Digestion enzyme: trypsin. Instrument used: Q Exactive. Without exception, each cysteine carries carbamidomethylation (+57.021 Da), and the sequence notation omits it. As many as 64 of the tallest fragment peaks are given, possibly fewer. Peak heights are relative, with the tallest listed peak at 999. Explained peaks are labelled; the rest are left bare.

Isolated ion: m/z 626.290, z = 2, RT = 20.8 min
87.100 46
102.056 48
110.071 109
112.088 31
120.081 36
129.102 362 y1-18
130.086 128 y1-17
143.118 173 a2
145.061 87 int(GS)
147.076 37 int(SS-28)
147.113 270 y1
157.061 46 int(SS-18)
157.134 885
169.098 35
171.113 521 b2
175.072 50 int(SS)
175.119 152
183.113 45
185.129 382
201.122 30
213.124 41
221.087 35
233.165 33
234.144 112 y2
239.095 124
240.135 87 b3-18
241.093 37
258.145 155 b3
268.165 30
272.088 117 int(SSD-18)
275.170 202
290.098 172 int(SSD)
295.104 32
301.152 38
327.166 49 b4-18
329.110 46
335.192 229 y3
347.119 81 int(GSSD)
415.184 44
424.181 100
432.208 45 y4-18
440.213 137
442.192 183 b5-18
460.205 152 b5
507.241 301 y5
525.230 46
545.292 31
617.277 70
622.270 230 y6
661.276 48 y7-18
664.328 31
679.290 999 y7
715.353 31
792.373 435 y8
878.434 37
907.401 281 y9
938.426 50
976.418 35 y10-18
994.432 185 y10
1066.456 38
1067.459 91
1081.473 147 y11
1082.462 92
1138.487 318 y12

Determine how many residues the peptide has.
The peptide has 13 residues.

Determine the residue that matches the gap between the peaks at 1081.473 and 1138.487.
The gap is 57.014, which matches glycine (G), residue mass 57.021.

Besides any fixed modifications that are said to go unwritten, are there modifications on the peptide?
Yes. Reportable: deamidation on N8.

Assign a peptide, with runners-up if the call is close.
LGSSDLGN[Deamidated]GDTSK
P(correct): 0.99
Next best: nothing close

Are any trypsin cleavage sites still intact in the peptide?
No missed cleavages.

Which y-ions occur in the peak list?
y1, y2, y3, y5, y6, y7, y8, y9, y10, y11 and y12.

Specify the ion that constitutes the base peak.
The peak at m/z 679.290 is the ion y7, which here means the last 7 residues (GNGDTSK), charge 1+.

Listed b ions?
b2, b3 and b5.